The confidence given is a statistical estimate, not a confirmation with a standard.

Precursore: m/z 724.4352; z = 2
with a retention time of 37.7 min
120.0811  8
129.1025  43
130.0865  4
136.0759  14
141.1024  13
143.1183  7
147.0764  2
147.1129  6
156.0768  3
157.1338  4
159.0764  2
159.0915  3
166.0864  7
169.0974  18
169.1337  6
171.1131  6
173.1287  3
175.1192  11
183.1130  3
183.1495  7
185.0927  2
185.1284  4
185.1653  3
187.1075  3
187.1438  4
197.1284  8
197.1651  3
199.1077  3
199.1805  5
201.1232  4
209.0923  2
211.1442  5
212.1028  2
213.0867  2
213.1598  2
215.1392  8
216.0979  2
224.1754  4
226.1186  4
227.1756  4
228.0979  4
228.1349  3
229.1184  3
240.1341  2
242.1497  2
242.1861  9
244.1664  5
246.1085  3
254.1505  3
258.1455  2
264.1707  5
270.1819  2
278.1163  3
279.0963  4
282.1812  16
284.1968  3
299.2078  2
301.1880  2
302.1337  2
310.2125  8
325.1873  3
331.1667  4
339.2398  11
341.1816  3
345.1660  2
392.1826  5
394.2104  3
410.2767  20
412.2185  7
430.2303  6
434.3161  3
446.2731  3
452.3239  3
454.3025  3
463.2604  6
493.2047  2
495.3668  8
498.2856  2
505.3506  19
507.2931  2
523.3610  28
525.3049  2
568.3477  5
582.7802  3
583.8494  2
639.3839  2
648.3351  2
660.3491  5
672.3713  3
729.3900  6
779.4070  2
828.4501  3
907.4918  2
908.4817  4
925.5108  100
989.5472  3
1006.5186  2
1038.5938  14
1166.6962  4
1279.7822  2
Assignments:
175.12 y1
446.27 y4
672.37 y6
729.39 y7
925.51 y9
463.26 y9^2+
1038.59 y10
1166.70 y11
583.85 y11^2+
1279.78 y12
169.10 b2
282.18 b3
410.28 b4
523.36 b5
908.48 y9-NH3
264.17 b3-H2O
505.35 b5-H2O
141.10 a2
495.37 a5
143.12 internal LG-CO
169.13 internal PV-CO
171.11 internal LG
183.15 internal PI-CO
187.14 internal TL-CO
197.13 internal PV
211.14 internal PI
215.14 internal TL
242.19 internal IK
254.15 internal PVG
310.21 internal IPV
339.24 internal PIK
452.32 internal PIKI
Top hit: APIKIPVGPETLGR 99%
Mods: none | Formula: C66H114N18O18 | Intensity explained: 58% | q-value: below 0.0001 | Source protein: ATP synthase F(1) complex catalytic subunit beta, mitochondrial (Atp5f1b, P56480) | Organism: Mus musculus | Measured neutral mass: 1446.856 Da | Cleavage: one end was not made by the enzyme | Residues the ladder does not order: A1-P2, P6-V7, P9-E10, T11-G13

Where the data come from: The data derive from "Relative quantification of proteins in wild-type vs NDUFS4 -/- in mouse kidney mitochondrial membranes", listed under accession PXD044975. Organism(s): Mus musculus. The sample: material: kidney mitochondrial membranes; genotype: wild type; health: healthy; time: age 4-5 weeks. Proteins were digested with trypsin. Data were collected with HCD fragmentation on Q Exactive HF.